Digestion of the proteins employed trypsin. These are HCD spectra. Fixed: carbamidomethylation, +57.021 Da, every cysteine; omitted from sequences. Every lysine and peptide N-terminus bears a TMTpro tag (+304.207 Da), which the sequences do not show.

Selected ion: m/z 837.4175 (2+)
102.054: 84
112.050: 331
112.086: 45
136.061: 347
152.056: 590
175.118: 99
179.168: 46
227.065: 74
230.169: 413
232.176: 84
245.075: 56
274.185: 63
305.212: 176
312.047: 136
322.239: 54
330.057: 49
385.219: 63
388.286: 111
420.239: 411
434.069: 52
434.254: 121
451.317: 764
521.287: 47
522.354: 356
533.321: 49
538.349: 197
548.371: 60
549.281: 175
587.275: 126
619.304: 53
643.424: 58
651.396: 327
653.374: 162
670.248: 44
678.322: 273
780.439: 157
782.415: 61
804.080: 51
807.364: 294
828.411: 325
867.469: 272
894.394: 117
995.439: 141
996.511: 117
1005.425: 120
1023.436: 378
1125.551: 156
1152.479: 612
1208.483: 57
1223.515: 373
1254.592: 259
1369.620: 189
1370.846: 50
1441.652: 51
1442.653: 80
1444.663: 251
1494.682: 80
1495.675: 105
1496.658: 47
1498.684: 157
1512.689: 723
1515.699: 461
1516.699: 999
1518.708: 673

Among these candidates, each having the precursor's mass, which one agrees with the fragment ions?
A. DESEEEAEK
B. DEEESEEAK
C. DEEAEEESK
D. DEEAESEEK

B.

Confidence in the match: 0.99
Identified fragments: 102.054 Imm-E | 305.212 cleaved tag | 420.239 b1 | 451.317 y1 | 521.287 a2 | 522.354 y2 | 549.281 b2 | 651.396 y3 | 678.322 b3 | 780.439 y4 | 807.364 b4 | 828.411 prec-H2O++ | 867.469 y5 | 894.394 b5 | 995.439 a6 | 996.511 y6 | 1005.425 b6-H2O | 1023.436 b6 | 1125.551 y7 | 1152.479 b7 | 1223.515 b8 | 1254.592 y8